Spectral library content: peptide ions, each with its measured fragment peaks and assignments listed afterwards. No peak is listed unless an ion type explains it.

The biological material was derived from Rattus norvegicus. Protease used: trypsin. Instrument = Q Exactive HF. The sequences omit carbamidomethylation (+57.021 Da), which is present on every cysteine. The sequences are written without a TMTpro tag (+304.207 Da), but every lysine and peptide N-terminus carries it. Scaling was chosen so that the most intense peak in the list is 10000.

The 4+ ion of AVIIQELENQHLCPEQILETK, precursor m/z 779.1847
#1 2320.23: 598 <b17>
#2 2207.14: 4092 <b16>
#3 2190.12: 715 <b16-NH3>
#4 2179.15: 1042 <a16>
#5 2079.09: 4194 <b15>
#6 2062.07: 526 <b15-NH3>
#7 2051.09: 834 <a15>
#8 1852.99: 10000 <b13>
#9 1835.97: 1686 <b13-NH3>
#10 1824.99: 3093 <a13>
#11 1692.96: 4319 <b12>
#12 1675.94: 696 <b12-NH3>
#13 1664.96: 802 <a12>
#14 1579.88: 4858 <b11>
#15 1562.85: 1068 <b11-NH3>
#16 1551.88: 1184 <a11>
#17 1442.82: 2488 <b10>
#18 1425.79: 478 <b10-NH3>
#19 1314.76: 819 <b9>
#20 1200.72: 1270 <b8>
#21 1071.67: 1290 <b7>
#22 958.59: 3440 <b6>
#23 907.58: 718 <y5>
#24 829.55: 2119 <b5>
#25 794.49: 4136 <y4>
#26 776.48: 746 <y4-H2O>
#27 701.49: 5562 <b4>
#28 681.41: 6509 <y3>
#29 663.40: 2032 <y3-H2O>
#30 588.40: 8340 <b3>
#31 552.37: 7207 <y2>
#32 475.32: 3521 <b2>
#33 451.32: 5166 <y1>
#34 376.25: 1436 <b1>
#35 371.19: 442 <int IQE>
#36 355.16: 2539 <int PEQ>
#37 305.21: 805 <tag ion>
#38 258.11: 975 <int QE>
#39 243.13: 858 <int EL>
#40 242.15: 743 <int IQ>
#41 227.10: 1254 <int PE>
#42 215.14: 718 <int EL-CO>
#43 199.11: 591 <int PE-CO>
#44 110.07: 1902 <immonium H>
Posterior probability: 0.99

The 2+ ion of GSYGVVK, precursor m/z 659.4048
#1 1317.80: 10000 <precursor>
#2 956.57: 436 <y6>
#3 869.54: 509 <y5>
#4 867.49: 2177 <b6>
#5 839.50: 161 <a6>
#6 768.42: 2742 <b5>
#7 740.43: 798 <a5>
#8 706.48: 979 <y4>
#9 669.35: 1292 <b4>
#10 650.40: 195 <precursor-H2O^2>
#11 649.46: 308 <y3>
#12 612.33: 622 <b3>
#13 584.34: 339 <a3>
#14 550.39: 1445 <y2>
#15 451.32: 2111 <y1>
#16 449.27: 573 <b2>
#17 421.27: 172 <a2>
#18 362.24: 478 <b1>
#19 305.21: 553 <tag ion>
Posterior probability: 0.99